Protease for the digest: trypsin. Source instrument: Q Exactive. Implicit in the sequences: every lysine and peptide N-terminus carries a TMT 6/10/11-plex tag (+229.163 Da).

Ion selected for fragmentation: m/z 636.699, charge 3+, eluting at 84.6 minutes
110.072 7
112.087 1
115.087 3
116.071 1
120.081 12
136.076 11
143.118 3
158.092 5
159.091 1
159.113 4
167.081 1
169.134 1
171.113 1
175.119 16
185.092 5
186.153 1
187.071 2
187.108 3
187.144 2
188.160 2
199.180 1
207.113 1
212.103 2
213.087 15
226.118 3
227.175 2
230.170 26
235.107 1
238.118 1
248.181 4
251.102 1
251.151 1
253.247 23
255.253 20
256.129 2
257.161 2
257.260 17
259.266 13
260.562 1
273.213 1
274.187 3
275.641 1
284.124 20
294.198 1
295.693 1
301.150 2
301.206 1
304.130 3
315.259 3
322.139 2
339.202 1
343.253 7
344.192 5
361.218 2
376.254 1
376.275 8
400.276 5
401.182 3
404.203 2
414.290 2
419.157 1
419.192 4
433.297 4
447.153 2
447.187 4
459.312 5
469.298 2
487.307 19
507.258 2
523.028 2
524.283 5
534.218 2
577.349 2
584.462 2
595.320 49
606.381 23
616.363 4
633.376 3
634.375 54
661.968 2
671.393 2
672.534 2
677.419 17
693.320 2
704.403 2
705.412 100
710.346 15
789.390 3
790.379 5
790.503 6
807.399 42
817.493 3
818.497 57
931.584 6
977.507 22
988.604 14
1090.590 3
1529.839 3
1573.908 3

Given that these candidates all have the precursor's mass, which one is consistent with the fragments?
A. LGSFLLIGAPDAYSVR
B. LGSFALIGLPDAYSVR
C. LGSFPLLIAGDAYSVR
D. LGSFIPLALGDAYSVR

LGSFALIGLPDAYSVR, listed as B. Tally of matched b and y ions: 12 for A, 18 for B, 10 for C and 10 for D.

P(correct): 0.99
Ion assignments: 175.119 [y1]; 274.187 [y2]; 361.218 [y3]; 524.283 [y4]; 595.320 [y5]; 710.346 [y6]; 807.399 [y7]; 404.203 [y7 2+]; 977.507 [y9]; 1090.590 [y10]; 343.253 [b1]; 400.276 [b2]; 487.307 [b3]; 634.375 [b4]; 705.412 [b5]; 818.497 [b6]; 931.584 [b7]; 988.604 [b8]; 158.092 [y1-NH3]; 257.161 [y2-NH3]; 344.192 [y3-NH3]; 507.258 [y4-NH3]; 693.320 [y6-NH3]; 789.390 [y7-H2O]; 790.379 [y7-NH3]; 469.298 [b3-H2O]; 616.363 [b4-H2O]; 315.259 [a1]; 459.312 [a3]; 606.381 [a4]; 677.419 [a5]; 790.503 [a6]; 143.118 [internal-IG-CO]; 159.113 [internal-SV-CO]; 171.113 [internal-IG]; 185.092 [internal-PD-CO]; 187.071 [internal-DA]; 187.108 [internal-SV]; 199.180 [internal-LI-CO]; 207.113 [internal-SF-CO]; 213.087 [internal-PD]; 227.175 [internal-LI]; 235.107 [internal-SF]; 251.102 [internal-YS]; 284.124 [internal-PDA]; 304.130 [internal-AYS-H2O]; 322.139 [internal-AYS]; 447.187 [internal-PDAY]; 534.218 [internal-PDAYS]; 112.087 [R-NH3 immonium]; 120.081 [F immonium]; 136.076 [Y immonium]; 230.170 [intact tag]